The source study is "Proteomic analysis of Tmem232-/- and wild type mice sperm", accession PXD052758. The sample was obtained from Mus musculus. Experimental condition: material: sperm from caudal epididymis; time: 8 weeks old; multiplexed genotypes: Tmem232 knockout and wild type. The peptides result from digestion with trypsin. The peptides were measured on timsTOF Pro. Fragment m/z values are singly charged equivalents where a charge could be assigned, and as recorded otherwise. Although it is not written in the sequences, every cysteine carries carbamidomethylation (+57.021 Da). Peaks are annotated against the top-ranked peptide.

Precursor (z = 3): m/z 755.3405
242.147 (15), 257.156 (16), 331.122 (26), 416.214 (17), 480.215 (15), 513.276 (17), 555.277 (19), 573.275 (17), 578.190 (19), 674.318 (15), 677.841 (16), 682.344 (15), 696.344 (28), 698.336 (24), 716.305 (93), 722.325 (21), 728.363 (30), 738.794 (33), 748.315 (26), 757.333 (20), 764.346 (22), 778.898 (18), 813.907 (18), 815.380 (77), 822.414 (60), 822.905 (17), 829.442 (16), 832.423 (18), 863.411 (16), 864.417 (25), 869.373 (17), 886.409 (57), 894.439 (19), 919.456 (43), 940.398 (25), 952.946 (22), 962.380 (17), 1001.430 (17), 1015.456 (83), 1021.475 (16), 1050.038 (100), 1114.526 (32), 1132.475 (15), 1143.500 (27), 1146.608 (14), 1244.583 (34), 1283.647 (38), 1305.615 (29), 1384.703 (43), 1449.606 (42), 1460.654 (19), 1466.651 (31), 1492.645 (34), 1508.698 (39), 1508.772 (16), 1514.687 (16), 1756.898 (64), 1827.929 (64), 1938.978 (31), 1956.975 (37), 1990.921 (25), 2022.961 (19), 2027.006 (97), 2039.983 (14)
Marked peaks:
716.305,y6
815.380,y7
886.409,y8
1015.456,y9
1114.526,y10
1460.654,y13
1990.921,y18
1449.606,b13
869.373,y8-NH3
722.325,y13-NH3^2
1001.430,b9-H2O
1132.475,b10-H2O
331.122,int. SDQ
416.214,int. SLNT
ID: LCSDQSLNTMVEAVGSHEMR
Conf.: high
Modifications: only the fixed ones
Formula: C90H150N28O34S3
Theoretical neutral mass: 2263.0031 Da
Precursor error: -1.5 ppm
Intensity explained: 28%
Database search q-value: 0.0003
Protein's organism: Mus musculus
Observed mass: 2263.000 Da
Order taken from the database: L1-C2, S3-L7, N8-M10, G15-R20